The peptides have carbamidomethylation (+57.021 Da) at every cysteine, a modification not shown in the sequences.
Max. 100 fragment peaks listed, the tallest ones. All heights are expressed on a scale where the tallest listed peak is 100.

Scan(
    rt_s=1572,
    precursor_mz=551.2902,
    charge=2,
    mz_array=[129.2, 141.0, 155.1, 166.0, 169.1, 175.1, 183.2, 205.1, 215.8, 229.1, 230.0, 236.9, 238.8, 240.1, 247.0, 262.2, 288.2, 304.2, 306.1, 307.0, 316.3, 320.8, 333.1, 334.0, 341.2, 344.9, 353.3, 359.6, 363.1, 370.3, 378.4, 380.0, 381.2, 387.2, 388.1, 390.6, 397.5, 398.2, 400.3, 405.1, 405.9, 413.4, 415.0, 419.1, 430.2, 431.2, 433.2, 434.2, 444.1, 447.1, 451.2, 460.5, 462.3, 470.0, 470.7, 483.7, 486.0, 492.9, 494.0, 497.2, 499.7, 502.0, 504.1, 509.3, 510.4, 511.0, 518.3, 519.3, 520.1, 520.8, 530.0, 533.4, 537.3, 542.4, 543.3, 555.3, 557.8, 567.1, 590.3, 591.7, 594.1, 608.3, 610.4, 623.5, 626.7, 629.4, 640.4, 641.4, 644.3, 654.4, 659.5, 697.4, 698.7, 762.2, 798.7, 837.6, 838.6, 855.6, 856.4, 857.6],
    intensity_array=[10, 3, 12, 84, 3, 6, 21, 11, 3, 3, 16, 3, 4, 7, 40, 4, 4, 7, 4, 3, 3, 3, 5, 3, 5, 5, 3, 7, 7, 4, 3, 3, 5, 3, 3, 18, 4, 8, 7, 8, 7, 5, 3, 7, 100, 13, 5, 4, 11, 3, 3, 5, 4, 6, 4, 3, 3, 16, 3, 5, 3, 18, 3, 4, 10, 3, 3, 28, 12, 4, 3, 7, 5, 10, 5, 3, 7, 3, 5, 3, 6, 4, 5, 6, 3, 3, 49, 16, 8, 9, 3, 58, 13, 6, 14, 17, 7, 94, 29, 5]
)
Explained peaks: 175.1 is y_1 +R, 262.2 is y_2 +S, 333.1 is y_3 +A, 430.2 is y_4 +P, 640.4 is y_6 +PI, 697.4 is y_7 +G, 798.7 is y_8 +T, 855.6 is y_9 +G, 502.0 is y_10(2+) +M[Oxidation], 247.0 is b_2 +VM[Oxidation], 304.2 is b_3 +G, 405.1 is b_4 +T, 462.3 is b_5 +G, 837.6 is y_9-18, 492.9 is y_10-18(2+), 229.1 is b_2-18, 387.2 is b_4-18, 444.1 is b_5-18, 654.4 is b_7-18, 542.4 is precursor-18(2+), 431.2 is y_4 13C, 641.4 is y_6 13C, 856.4 is y_9 13C
Call: VM[Oxidation]GTGPIPASR (very strong)
Modified residues: oxidation on M2
Chemical formula: C46H80N14O15S
Precursor error: +0.9 ppm
Cleavages seen: 9 of 10
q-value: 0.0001
Order not shown by the fragments: P6-I7

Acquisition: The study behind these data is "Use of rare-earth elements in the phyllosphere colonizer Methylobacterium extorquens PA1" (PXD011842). organism=Methylorubrum extorquens PA1. Recorded for this sample: strain: PA1; material: bacterial cells; setting: in planta (Arabidopsis thaliana phyllosphere). Proteins were subjected to digestion with trypsin. Precursors were fragmented using HCD; instrument: Orbitrap Fusion. Low-resolution MS/MS; allow 0.5 m/z on fragment masses.